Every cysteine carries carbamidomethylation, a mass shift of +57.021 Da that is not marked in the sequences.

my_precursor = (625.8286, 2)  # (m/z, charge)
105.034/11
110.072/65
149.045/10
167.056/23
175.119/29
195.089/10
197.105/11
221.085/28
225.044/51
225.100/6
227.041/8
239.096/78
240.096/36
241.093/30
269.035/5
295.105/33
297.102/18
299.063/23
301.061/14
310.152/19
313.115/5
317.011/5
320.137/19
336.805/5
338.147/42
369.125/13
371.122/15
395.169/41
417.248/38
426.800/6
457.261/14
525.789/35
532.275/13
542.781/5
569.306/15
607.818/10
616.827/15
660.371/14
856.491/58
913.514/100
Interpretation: [+42.0106]-ASHGPVKDIER 99%
Chemical formula: C53H87N17O18; Monoisotopic mass: 1249.6415 Da; Precursor error: +0.9 ppm; Bonds covered: 8 of 10; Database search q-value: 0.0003; Measured neutral mass: 1249.643 Da
Annotated peaks:
110.072 imm. H
175.119 y1
195.089 int HG
197.105 int SH-CO
225.100 int SH
310.152 a3
320.137 b3-H2O
338.147 b3
395.169 b4
417.248 y3
457.261 y8(2+)
525.789 y9(2+)
532.275 y4
569.306 y10(2+)
616.827 precursor-H2O(2+)
660.371 y5
856.491 y7
913.514 y8

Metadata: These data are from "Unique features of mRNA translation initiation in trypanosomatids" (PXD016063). The study's record names Leishmania tarentolae and Trypanosoma cruzi strain CL Brener. Proteins precipitated with ammonium acetate in methanol, trypsin digested, analysed by nanoLC-MS/MS on a Q Exactive Plus with EASY-nLC 1000. For digestion, trypsin was used.